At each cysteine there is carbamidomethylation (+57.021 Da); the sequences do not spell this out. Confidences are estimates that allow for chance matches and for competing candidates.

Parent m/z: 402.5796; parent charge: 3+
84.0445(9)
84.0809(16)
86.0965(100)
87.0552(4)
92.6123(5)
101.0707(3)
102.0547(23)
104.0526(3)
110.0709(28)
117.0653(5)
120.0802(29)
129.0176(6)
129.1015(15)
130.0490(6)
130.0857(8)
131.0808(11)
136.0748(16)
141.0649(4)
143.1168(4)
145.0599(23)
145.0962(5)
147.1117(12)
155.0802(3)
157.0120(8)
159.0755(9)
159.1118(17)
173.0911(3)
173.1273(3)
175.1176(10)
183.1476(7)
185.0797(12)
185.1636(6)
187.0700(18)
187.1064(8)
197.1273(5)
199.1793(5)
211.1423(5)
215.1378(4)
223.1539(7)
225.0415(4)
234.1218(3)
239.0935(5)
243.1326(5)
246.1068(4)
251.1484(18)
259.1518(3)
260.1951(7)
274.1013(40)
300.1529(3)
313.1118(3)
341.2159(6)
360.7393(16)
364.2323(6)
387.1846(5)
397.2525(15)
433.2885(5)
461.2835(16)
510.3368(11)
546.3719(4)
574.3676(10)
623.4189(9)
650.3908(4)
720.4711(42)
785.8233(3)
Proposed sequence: VSGELPLLHIK (99%)
Chemical formula: C56H96N14O15
Calculated monoisotopic mass: 1204.7180 Da
Mass error: -0.8 ppm
Share of listed intensity explained: 59%
Cleavages seen: 7 of 10
Protein: Vacuolar protein sorting 13 homolog C (VPS13C, A0A671VVB0)
Taxon: Sparus aurata
Order not fixed by the main ion series: V1-S2, G3-L5
Peak identities: 84.04 (immonium E-H2O) | 84.08 (immonium K-NH3) | 86.10 (immonium L/I) | 102.05 (immonium E) | 110.07 (immonium H) | 129.10 (y1-H2O) | 130.09 (y1-NH3) | 147.11 (y1) | 159.11 (a2) | 187.11 (b2) | 260.20 (y2) | 274.10 (SGE internal) | 300.15 (GEL internal) | 360.74 (y6²⁺) | 364.23 (LLH internal) | 387.18 (SGEL internal) | 397.25 (y3) | 461.28 (PLLH internal) | 510.34 (y4) | 574.37 (PLLHI internal) | 623.42 (y5) | 720.47 (y6)

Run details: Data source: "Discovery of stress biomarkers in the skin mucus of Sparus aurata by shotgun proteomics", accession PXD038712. Organism(s): Sparus aurata. Sample conditions: material: skin mucus; treatment: repeated net-handling. The peptides result from digestion with trypsin. The instrument used was Q Exactive.